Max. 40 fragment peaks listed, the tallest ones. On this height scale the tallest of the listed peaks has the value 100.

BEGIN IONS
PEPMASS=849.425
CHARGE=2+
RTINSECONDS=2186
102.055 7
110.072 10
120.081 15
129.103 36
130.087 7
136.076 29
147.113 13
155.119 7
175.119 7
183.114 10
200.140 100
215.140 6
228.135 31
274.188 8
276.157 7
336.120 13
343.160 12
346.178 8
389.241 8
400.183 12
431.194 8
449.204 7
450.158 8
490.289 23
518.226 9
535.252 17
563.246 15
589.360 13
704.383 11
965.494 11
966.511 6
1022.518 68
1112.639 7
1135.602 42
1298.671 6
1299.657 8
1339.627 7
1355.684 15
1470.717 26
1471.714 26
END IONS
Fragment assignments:
| m/z | ion |
|---|---|
| 147.11 | y1 +K |
| 276.16 | y2 +E |
| 389.24 | y3 +L |
| 490.29 | y4 +T |
| 589.36 | y5 +V |
| 704.38 | y6 +D |
| 965.49 | y8 +NF |
| 1022.52 | y9 +G |
| 1135.60 | y10 +I |
| 1298.67 | y11 +Y |
| 1355.68 | y12 +G |
| 1470.72 | y13 +D |
| 228.14 | b2 +NI |
| 343.16 | b3 +D |
| 400.18 | b4 +G |
| 563.25 | b5 +Y |
| 129.10 | y1-H2O |
| 130.09 | y1-NH3 |
| 200.14 | a2 |
| 535.25 | a5 |
| 215.14 | internal-TL |
| 336.12 | internal-DGY |
| 449.20 | internal-IDGY |
| 102.06 | imm(E) |
| 120.08 | imm(F) |
| 136.08 | imm(Y) |
| 1471.71 | y13 M+1 |
Top candidate: NIDGYIGNFDVTLEK (99%)
Modified residues: none
Formula: C76H116N18O26
Explained intensity: 85%
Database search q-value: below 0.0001
Taxon: Methanococcus maripaludis
Precursor neutral mass: 1696.835 Da
Order not shown by the fragments: N1-I2, N8-F9

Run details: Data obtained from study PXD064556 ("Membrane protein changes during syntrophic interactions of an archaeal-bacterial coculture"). Species listed for the study: Nitratidesulfovibrio vulgaris str. Hildenborough and Methanococcus maripaludis S2. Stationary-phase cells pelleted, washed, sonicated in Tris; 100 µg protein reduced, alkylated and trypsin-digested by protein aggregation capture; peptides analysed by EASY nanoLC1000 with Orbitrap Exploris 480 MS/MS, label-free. Sample conditions: treatment: monoculture; material: whole cells; medium: CCMA medium, anaerobic, 37 °C; time: stationary phase. Cleaved with trypsin. Tandem mass spectra were obtained on Orbitrap Exploris 480 by means of HCD fragmentation.